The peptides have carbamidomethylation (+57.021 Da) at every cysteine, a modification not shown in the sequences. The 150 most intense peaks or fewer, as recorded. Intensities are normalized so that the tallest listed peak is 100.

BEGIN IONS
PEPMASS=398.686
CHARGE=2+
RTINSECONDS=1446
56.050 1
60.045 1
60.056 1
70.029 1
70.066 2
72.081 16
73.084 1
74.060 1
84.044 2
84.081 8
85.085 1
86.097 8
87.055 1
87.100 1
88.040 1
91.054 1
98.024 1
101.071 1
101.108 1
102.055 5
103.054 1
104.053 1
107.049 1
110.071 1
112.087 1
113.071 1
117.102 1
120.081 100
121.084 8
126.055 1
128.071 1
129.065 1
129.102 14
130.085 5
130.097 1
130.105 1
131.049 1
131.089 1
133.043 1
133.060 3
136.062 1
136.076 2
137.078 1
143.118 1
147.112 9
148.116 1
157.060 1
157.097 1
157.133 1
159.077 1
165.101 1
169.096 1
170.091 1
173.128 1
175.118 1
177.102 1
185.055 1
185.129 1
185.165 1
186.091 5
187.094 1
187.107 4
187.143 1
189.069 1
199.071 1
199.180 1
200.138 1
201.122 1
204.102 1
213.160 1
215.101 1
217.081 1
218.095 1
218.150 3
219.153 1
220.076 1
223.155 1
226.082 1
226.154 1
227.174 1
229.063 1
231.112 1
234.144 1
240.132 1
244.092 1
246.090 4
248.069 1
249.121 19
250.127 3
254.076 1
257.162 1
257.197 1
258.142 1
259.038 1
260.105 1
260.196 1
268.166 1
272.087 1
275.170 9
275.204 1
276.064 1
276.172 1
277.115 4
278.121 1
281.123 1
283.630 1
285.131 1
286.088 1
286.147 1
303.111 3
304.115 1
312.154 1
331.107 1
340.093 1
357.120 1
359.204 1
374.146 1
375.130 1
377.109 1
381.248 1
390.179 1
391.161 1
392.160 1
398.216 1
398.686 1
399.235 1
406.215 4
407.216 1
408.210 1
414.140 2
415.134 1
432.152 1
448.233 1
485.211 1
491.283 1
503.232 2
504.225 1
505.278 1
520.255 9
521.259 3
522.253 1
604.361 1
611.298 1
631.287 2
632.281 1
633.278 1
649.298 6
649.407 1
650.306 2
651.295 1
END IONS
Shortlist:
#1 FENMGAK: 99%
Modified residues: none | Chemical formula: C34H53N9O11S | Calculated monoisotopic mass: 795.3585 Da | Explained intensity: 74% | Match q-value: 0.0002 | Organism: Saccharomyces cerevisiae | Neutral mass: 795.357 Da
Assignments: imm. E-H2O at 84.04, imm. K-NH3 at 84.08, imm. K-NH3 isotope at 85.09, imm. N at 87.06, internal GA-CO at 101.07, imm. K at 101.11, imm. E at 102.06, imm. M at 104.05, imm. F at 120.08, imm. F isotope at 121.08, internal GA at 129.07, y1-H2O at 129.10, y1-NH3 at 130.09, y1-H2O isotope at 130.11, y1 at 147.11, y1 isotope at 148.12, internal MG at 189.07, y2-H2O at 200.14, y2-NH3 at 201.12, internal NM-CO at 218.10, y2 at 218.15, y2 isotope at 219.15, internal EN-H2O at 226.08, internal EN at 244.09, internal NM at 246.09, a2 at 249.12, a2 isotope at 250.13, y3-H2O at 257.16, y3-NH3 at 258.14, internal MGA at 260.11, y3 at 275.17, y3 isotope at 276.17, b2 at 277.12, b2 isotope at 278.12, internal NMG at 303.11, internal NMG isotope at 304.12, internal ENM-H2O at 357.12, internal NMGA at 374.15, internal ENM at 375.13, parent-NH3²⁺ at 390.18, b3 at 391.16, b3 isotope at 392.16, parent²⁺ at 398.69, y4 at 406.22, y4 isotope at 407.22, internal ENMG at 432.15, y5-NH3 at 503.23, y5 at 520.26, y5 isotope at 521.26, y6-H2O at 631.29, y6 at 649.30, y6 isotope at 650.31

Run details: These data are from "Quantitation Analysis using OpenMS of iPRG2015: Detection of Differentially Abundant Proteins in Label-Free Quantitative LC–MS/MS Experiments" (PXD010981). Organism(s): Saccharomyces cerevisiae. Protein cleavage by trypsin. The measurements used Q Exactive as the mass spectrometer and HCD for fragmentation.